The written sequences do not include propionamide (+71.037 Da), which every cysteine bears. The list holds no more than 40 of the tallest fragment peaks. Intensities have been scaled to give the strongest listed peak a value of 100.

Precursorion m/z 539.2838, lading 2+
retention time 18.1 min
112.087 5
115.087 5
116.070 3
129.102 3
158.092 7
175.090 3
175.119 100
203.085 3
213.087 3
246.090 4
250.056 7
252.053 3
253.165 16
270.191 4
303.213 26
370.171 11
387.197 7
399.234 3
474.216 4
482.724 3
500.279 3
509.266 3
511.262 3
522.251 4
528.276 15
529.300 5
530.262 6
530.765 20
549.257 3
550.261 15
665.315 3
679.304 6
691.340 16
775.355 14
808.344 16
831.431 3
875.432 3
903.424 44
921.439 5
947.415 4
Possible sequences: {"MNFRPEKR": 0.95}
Mods: none
Molecular formula: C46H76N16O12S
Calculated mass: 1076.5549 Da
Error: -1.7 ppm
Explained intensity: 44%
Bond coverage: 4 of 7
Organism: Mus musculus
Precursor neutral mass: 1076.553 Da
Interpreted peaks: {"175.12": "y1", "303.21": "y2", "246.09": "b2", "549.26": "b4", "775.36": "b6", "158.09": "y1-NH3", "530.77": "precursor-NH3^2+", "112.09": "immonium R-NH3"}

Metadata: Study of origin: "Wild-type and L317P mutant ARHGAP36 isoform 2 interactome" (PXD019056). Material from Mus musculus was analysed. Sample details: strain: NIH-3T3; material: fibroblast cells; treatment: retroviral transduction of ARHGAP36-LAP; time: 24 hours after transduction; medium: DMEM with 10% calf serum; extract: LAP tandem affinity purification (anti-GFP and S-protein beads), on-bead digest. Proteolytic enzyme: trypsin.